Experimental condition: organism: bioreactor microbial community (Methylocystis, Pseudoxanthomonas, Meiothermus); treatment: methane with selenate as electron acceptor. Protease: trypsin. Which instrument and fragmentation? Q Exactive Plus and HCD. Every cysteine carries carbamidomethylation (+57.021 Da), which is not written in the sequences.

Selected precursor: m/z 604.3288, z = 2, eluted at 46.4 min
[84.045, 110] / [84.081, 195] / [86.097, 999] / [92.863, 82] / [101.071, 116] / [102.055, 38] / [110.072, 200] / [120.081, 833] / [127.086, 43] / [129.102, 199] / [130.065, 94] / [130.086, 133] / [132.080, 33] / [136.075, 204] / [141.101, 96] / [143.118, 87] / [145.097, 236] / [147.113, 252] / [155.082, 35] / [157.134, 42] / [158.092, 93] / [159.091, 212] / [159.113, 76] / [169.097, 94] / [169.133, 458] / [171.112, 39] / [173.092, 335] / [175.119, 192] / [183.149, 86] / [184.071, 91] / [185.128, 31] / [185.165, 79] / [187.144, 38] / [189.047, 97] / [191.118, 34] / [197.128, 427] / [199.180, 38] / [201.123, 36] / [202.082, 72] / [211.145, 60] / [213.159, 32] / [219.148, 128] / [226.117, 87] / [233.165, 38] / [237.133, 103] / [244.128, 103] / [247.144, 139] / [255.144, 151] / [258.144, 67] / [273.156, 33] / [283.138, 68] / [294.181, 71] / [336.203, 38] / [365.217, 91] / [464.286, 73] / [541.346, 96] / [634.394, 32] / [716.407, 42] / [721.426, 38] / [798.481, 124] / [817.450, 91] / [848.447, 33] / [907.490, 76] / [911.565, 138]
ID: TAAFTLPMLSR
Match probability: 0.95
Modifications: none | Share of listed intensity explained: 36% | Bond coverage: 5 of 10 | Residues whose order the peaks leave open: T1-A2, L6-S10
Peak identities: 86.097 [imm. L/I], 120.081 [imm. F], 145.097 [a2], 155.082 [b2-H2O], 158.092 [y1-NH3], 173.092 [b2], 175.119 [y1], 226.117 [b3-H2O], 244.128 [b3], 716.407 [y6], 817.450 [y7]